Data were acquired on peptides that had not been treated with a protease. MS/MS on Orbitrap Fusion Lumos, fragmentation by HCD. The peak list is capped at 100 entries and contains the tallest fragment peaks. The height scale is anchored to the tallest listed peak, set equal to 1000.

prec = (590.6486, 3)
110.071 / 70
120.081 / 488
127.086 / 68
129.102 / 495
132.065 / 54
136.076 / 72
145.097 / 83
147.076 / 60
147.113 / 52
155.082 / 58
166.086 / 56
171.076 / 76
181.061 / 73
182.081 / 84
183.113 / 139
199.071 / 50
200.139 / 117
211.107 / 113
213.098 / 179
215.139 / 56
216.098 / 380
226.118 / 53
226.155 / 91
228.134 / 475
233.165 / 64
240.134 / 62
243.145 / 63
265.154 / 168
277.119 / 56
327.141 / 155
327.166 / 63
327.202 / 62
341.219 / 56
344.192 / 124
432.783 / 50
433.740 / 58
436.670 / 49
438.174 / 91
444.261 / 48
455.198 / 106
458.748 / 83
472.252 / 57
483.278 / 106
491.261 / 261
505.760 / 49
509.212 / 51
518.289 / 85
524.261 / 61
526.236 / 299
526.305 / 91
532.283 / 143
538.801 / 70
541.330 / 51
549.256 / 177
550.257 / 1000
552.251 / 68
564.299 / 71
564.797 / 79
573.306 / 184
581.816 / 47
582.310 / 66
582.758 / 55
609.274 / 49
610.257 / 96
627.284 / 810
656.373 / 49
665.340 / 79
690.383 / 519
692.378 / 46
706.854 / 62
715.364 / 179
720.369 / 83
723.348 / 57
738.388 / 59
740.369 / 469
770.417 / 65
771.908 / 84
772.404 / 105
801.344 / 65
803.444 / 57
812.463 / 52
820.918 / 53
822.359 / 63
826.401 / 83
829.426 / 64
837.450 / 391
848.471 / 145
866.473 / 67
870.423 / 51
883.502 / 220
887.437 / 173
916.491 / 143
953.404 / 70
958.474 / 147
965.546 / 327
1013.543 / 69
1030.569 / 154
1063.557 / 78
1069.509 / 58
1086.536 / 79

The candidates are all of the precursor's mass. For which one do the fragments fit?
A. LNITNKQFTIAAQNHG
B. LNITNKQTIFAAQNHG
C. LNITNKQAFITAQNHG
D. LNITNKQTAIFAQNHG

The answer is C. b and y ions matched: 11 for A, 11 for B, 16 for C and 11 for D.

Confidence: almost certain
Assigned peaks:
213.10 → y2 +HG
327.14 → y3 +N
455.20 → y4 +Q
526.24 → y5 +A
627.28 → y6 +T
740.37 → y7 +I
887.44 → y8 +F
958.47 → y9 +A
1086.54 → y10 +Q
715.36 → y13^2 +TNK
771.91 → y14^2 +I
228.13 → b2 +LN
341.22 → b3 +I
812.46 → b7
883.50 → b8 +A
1030.57 → b9 +F
438.17 → y4-NH3
509.21 → y5-NH3
609.27 → y6-H2O
610.26 → y6-NH3
723.35 → y7-NH3
1069.51 → y10-NH3
706.85 → y13-NH3^2
211.11 → b2-NH3
866.47 → b8-NH3
433.74 → b8-NH3^2
1013.54 → b9-NH3
770.42 → b14-H2O^2
200.14 → a2
344.19 → internal-TNK
472.25 → internal-TNKQ
110.07 → imm(H)
120.08 → imm(F)
772.40 → y14^2 iso1